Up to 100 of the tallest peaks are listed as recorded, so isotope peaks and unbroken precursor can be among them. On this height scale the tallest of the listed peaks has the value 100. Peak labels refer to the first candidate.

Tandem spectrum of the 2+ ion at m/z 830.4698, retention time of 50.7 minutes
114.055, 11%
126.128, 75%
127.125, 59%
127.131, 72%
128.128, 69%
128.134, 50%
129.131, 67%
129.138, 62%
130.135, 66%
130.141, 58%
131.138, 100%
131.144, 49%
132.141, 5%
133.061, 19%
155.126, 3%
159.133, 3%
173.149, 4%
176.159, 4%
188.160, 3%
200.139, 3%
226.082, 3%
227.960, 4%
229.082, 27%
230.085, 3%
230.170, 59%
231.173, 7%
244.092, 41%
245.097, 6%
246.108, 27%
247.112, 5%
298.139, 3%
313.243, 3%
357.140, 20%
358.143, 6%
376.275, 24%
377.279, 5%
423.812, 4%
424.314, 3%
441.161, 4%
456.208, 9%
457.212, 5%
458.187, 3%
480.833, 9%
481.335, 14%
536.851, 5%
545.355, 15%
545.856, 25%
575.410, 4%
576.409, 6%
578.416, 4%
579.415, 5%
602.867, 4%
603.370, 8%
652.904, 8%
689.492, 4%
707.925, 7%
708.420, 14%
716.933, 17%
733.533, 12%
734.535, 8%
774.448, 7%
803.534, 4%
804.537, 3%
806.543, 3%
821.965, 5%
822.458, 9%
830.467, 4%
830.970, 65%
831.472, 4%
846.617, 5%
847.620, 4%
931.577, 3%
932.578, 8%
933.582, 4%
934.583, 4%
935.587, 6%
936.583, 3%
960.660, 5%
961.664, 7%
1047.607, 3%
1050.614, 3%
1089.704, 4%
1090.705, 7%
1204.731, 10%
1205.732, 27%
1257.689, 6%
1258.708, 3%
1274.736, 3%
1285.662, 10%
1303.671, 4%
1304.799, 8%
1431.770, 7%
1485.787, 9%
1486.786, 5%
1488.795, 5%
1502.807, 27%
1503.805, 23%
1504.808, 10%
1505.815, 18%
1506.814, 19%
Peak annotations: 376.275 = y1 +K[+229.1629]; 733.533 = y2 +K[+229.1629]; 846.617 = y3 +L; 960.660 = y4 +N; 1089.704 = y5 +E; 545.355 = y5²⁺; 1204.731 = y6 +D; 602.867 = y6²⁺; 114.055 = b1 +[+42.0106]-A; 229.082 = b2 +D; 357.140 = b3 +Q; 456.208 = b4 +V; 707.925 = y8-NH3²⁺; 830.467 = prec²⁺; 458.187 = int(DQVD); 230.170 = cleaved tag; 126.128 = tag reporter; 127.125 = tag reporter; 127.131 = tag reporter; 128.128 = tag reporter; 128.134 = tag reporter; 129.131 = tag reporter; 129.138 = tag reporter; 130.135 = tag reporter; 130.141 = tag reporter; 131.138 = tag reporter; 131.144 = tag reporter; 132.141 = tag reporter isotope; 230.085 = b2 isotope; 231.173 = cleaved tag isotope; 358.143 = b3 isotope; 377.279 = y1 isotope; 457.212 = b4 isotope; 734.535 = y2 isotope; 847.620 = y3 isotope
Likeliest peptide: [+42.0106]-ADQVDENLK[+229.1629]K[+229.1629]
Estimated confidence: confident, 99%
Alternative assignments: nothing close
PTMs: acetylation on the N-terminus, a TMT 6/10/11-plex tag on K9 and a TMT 6/10/11-plex tag on K10
Elemental formula: C66[13C]8H124N16[15N]2O24
Monoisotopic mass: 1658.9245 Da
Cleavages seen: 9 of 9
Neutral mass: 1658.925 Da
Order taken from the database: none

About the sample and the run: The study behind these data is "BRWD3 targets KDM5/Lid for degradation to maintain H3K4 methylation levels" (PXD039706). The sample was taken from Drosophila melanogaster. The sample: material: embryos; time: 18-24 h after egg laying; extract: anti-HA immunoprecipitation; mixed conditions: BRWD3-HA IP and Oregon-R control IP, 3 replicates each. The proteins were cleaved with trypsin. For these measurements the instrument was Orbitrap Fusion and fragmentation was done by HCD.